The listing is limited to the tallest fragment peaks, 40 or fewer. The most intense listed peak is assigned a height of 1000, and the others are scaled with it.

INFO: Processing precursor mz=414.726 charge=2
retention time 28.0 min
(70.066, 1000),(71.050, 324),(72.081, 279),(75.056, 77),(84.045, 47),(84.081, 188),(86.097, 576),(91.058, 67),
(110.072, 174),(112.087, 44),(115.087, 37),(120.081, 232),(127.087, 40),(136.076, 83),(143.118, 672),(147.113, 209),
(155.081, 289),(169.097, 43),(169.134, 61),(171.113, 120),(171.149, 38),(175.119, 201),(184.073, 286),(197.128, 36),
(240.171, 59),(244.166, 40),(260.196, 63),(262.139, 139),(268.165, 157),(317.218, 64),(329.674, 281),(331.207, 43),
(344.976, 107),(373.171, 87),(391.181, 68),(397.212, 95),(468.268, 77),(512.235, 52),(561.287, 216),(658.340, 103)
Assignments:
  147.113 y1 +K
  262.139 y2 +D
  391.181 y3 +E
  561.287 y5 +GI
  658.340 y6 +P
  329.674 y6²⁺
  171.113 b2 +GI
  268.165 b3 +P
  373.171 y3-H2O
  143.118 a2
  240.171 a3
  127.087 internal PG-CO
  155.081 internal PG
  512.235 internal PGIED
  70.066 immonium P
  84.045 immonium E-H2O
  84.081 immonium K-NH3
  86.097 immonium L/I
Putative IDs:
1. GIPGIEDK - confident, 98%
Chemical formula: C36H61N9O13; Theoretical neutral mass: 827.4389 Da; Matched intensity: 64%; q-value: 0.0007; Species: Canis lupus; Residues the ladder does not order: G1-I2, G4-I5

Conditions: Sample: Canis lupus familiaris. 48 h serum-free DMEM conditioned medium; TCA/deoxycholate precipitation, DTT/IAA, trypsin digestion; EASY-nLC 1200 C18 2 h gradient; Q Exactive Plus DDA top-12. Recorded for this sample: strain: adipose-derived mesenchymal stem cells; material: secretome (conditioned culture medium); health: healthy donor; medium: serum-free DMEM low glucose, 48 h; extract: TCA/deoxycholate protein precipitation, trypsin digest. Digestion of the proteins employed trypsin. MS/MS acquired on Q Exactive Plus.